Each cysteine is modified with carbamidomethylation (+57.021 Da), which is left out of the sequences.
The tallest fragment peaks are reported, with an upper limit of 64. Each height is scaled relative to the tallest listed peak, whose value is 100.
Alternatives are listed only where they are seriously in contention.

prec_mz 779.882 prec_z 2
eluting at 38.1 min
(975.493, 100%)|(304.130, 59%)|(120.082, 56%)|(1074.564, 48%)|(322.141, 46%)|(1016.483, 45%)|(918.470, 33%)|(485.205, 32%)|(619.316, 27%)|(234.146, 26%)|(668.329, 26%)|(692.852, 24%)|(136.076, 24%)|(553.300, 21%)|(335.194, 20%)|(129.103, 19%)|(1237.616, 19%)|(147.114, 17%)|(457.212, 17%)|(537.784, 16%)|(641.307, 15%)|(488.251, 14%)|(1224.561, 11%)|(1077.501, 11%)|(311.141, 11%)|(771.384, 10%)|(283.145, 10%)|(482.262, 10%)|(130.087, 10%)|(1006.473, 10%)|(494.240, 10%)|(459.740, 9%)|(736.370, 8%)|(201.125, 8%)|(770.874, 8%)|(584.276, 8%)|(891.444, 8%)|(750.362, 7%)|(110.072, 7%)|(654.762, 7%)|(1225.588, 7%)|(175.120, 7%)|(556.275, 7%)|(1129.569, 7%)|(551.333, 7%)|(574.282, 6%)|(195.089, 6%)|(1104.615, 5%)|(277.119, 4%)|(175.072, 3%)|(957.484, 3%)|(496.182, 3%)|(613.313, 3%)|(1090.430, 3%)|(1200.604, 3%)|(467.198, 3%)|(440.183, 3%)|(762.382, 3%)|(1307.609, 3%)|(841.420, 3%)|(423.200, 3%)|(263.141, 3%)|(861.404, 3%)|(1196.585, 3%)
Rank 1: SSFYVGHIDAFTSK
Estimated confidence: 99%
Also possible: none found
Chemical formula: C72H103N17O22
Matched intensity: 80%
Bonds covered: 12 of 13
Source protein: Little elongation complex subunit 2 (ICE2, Q659A1)
Protein positions: 804-817
Assigned peaks: immonium H = 110.072, immonium F = 120.082, y1-H2O = 129.103, y1-NH3 = 130.087, immonium Y = 136.076, y1 = 147.114, b2 = 175.072, internal GH = 195.089, y2 = 234.146, internal YV = 263.141, internal FY-CO = 283.145, b3-H2O = 304.130, internal FY = 311.141, b3 = 322.141, y3 = 335.194, internal GHID = 423.200, a4 = 457.212, y8++ = 459.740, b4-H2O = 467.198, y4 = 482.262, b4 = 485.205, y9++ = 488.251, y10++ = 537.784, y5 = 553.300, b5 = 584.276, y11++ = 619.316, y6 = 668.329, y12++ = 692.852, y13++ = 736.370, parent-H2O++ = 770.874, b8 = 891.444, y8 = 918.470, y9-H2O = 957.484, y9 = 975.493, b9 = 1006.473, y10 = 1074.564, b10 = 1077.501, y11 = 1237.616, b12-H2O = 1307.609

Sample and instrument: Sampled organism(s): Homo sapiens. Fragmented using HCD.